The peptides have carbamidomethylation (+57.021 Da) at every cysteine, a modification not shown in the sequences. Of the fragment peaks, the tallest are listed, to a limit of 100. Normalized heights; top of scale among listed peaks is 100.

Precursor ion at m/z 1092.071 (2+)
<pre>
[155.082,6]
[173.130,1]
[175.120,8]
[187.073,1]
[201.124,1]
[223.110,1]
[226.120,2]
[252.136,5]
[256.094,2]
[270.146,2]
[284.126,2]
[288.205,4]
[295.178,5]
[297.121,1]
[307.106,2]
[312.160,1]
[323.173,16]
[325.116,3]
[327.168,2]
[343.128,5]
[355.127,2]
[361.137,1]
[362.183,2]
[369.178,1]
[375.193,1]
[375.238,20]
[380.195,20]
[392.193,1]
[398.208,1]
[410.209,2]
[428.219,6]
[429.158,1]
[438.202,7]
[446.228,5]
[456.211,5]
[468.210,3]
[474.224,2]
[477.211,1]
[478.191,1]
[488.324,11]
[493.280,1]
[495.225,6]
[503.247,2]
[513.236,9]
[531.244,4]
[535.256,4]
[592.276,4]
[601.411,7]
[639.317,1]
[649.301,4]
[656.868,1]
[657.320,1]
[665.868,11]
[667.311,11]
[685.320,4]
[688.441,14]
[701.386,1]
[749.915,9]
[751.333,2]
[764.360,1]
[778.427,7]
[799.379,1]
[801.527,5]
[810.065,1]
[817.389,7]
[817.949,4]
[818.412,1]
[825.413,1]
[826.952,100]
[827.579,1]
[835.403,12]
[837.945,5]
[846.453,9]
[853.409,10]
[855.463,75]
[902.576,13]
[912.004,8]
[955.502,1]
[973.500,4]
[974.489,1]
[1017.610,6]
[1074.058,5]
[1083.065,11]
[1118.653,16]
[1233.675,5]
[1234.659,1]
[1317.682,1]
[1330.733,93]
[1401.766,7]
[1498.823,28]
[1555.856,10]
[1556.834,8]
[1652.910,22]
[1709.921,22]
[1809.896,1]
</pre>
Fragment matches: 175.120 y1 +R, 288.205 y2 +L, 375.238 y3 +S, 488.324 y4 +L, 601.411 y5 +L, 688.441 y6 +S, 801.527 y7 +L, 902.576 y8 +T, 1017.610 y9 +D, 1118.653 y10 +T, 1233.675 y11 +D, 1330.733 y12 +P, 665.868 y12^2, 1401.766 y13 +A, 701.386 y13^2, 1498.823 y14 +P, 749.915 y14^2, 1555.856 y15 +G, 778.427 y15^2, 1652.910 y16 +P, 826.952 y16^2, 1709.921 y17 +G, 855.463 y17^2, 912.004 y18^2 +L, 187.073 b2 +EG, 361.137 b4 +SS, 474.224 b5 +L, 531.244 b6 +G, 685.320 b8 +PG, 853.409 b10 +PA, 656.868 y12-H2O^2, 817.949 y16-H2O^2, 846.453 y17-H2O^2, 256.094 b3-H2O, 343.128 b4-H2O, 456.211 b5-H2O, 513.236 b6-H2O, 667.311 b8-H2O, 764.360 b9-H2O, 835.403 b10-H2O, 446.228 a5, 503.247 a6, 825.413 a10, 1083.065 p-H2O^2, 155.082 internal GP, 173.130 internal SL-CO, 201.124 internal SL, 226.120 internal GPA, 252.136 internal PGP, 284.126 internal APD, 323.173 internal PGPA, 535.256 internal PGPAPD
Top hit: EGSSLGPGPAPDTDTLSLLSLR
Confidence in the match: firm
Mods: none | Formula: C93H155N25O35 | Calculated monoisotopic mass: 2182.1117 Da | Intensity explained: 83% | Bond coverage: 19 of 21 | Protein match: SH3 domain-binding protein 5-like (SH3BP5L, Q7L8J4) | Position in protein: 318-339 | Residues the ladder does not order: E1-G2

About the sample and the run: The biological material was derived from Homo sapiens. Acquired with HCD fragmentation.